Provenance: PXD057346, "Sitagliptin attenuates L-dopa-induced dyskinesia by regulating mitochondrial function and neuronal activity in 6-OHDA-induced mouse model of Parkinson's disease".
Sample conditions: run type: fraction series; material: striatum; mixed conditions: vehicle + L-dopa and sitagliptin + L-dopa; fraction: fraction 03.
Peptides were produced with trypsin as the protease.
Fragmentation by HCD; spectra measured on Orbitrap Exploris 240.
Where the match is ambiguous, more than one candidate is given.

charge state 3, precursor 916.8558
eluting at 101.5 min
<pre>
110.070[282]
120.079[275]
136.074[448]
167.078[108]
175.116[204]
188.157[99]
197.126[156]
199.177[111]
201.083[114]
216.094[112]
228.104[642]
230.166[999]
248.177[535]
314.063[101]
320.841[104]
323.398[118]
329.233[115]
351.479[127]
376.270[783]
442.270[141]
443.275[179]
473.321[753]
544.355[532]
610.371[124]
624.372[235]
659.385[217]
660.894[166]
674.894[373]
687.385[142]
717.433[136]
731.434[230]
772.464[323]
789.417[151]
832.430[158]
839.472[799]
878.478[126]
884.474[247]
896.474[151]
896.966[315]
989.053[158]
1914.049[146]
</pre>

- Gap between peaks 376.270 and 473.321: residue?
  That is a gap of 97.051, so it matches proline (P) (residue mass 97.053).

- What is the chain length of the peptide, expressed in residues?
  Number of residues: 18.

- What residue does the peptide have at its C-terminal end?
  Lysine, K.

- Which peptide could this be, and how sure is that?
  [+229.1629]-SIAFK[+229.1629]NQTLTDWLLDAPK[+229.1629], 99%

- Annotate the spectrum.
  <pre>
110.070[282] [n/a]
120.079[275] [Imm-F]
136.074[448] [n/a]
167.078[108] [n/a]
175.116[204] [n/a]
188.157[99] [n/a]
197.126[156] [n/a]
199.177[111] [n/a]
201.083[114] [n/a]
216.094[112] [n/a]
228.104[642] [n/a]
230.166[999] [intact tag]
248.177[535] [n/a]
314.063[101] [n/a]
320.841[104] [n/a]
323.398[118] [n/a]
329.233[115] [n/a]
351.479[127] [n/a]
376.270[783] [y1+]
442.270[141] [n/a]
443.275[179] [y6++]
473.321[753] [y2+]
544.355[532] [y3+]
610.371[124] [n/a]
624.372[235] [b7++]
659.385[217] [y4+]
660.894[166] [n/a]
674.894[373] [b8++]
687.385[142] [n/a]
717.433[136] [n/a]
731.434[230] [b9++]
772.464[323] [y5+]
789.417[151] [n/a]
832.430[158] [n/a]
839.472[799] [b11++]
878.478[126] [n/a]
884.474[247] [n/a]
896.474[151] [n/a]
896.966[315] [n/a]
989.053[158] [b13++]
1914.049[146] [n/a]
</pre>

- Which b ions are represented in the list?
  b7, b8, b9, b11 and b13.

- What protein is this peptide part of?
  Synaptojanin-1 (Synj1, Q8CHC4), residues 550 to 567.

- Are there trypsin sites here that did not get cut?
  Missed cleavages: 1; C-terminal to K5.